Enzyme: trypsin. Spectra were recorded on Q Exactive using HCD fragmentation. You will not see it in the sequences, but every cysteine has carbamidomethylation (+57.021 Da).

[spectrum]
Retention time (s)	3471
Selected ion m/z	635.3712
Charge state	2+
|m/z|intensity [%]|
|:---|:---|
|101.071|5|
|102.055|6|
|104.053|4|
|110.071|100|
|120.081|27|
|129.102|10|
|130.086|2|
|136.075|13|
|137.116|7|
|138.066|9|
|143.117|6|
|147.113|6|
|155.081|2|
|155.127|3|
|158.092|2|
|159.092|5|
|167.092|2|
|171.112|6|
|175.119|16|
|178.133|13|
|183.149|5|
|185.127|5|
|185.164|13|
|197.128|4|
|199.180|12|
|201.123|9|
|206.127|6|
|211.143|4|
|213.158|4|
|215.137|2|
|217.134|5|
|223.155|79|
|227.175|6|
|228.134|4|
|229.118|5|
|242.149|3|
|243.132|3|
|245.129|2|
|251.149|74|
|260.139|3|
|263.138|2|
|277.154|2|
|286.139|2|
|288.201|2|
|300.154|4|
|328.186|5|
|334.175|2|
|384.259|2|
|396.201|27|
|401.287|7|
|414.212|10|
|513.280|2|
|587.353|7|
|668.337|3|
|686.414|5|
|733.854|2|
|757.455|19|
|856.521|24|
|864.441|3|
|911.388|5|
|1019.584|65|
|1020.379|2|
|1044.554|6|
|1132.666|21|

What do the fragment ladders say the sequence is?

The precursor at m/z 635.3712, charge 2+, has a neutral mass of 1268.728 Da.

The y-ion series, read from the C-terminus, with a start of 19.018 (water plus a proton):
y1 175.119: +156.101 = R
y2 288.201: +113.082 = L/I
y3 401.287: +113.086 = L/I
y 587.353: +186.066 = a mass that would fit W, or A + D, or E + G
y 686.414: +99.061 = V
y 757.455: +71.041 = A
y 856.521: +99.066 = V
y 1019.584: +163.063 = Y
y 1132.666: +113.082 = L/I
Difference between MH+ and the last y ion: 137.07 = H

Stepping through the b ions from the N-terminus, beginning from a proton (1.007):
b2 251.149: +250.142 = a mass that would fit H + L/I
b3 414.212: +163.063 = Y
b4 513.280: +99.068 = V

Result: HLYVAV[gap 186.066]LLR, incomplete where a mass is shown. Leu and Ile weigh the same, so both are written L.

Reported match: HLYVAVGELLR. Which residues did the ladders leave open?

Gap 186.066 -> GE (186.064)
The whole peptide comes to 1268.724 Da, against 1268.728 measured.

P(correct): 99%
Fragment annotation: Imm-H 110.071, a(2) 223.155, b(2) 251.149, y(9) 1019.584, b(3)-H2O 396.201, y(8) 856.521, y(10) 1132.666, y(7) 757.455, y(1) 175.119, Imm-Y 136.075, int LL-CO 199.180, b(3) 414.212, y(3) 401.287, y(5) 587.353, int LL 227.175, Imm-E 102.055, int VA-CO 143.117, int VA 171.112, y(6) 686.414, int AVG 228.134, int GEL 300.154, int EL 243.132, int LY 277.154, int VGE 286.139, y(3)-NH3 384.259, int YVA 334.175, b(4) 513.280, int YV 263.138, y(1)-NH3 158.092, int EL-CO 215.137, y(2) 288.201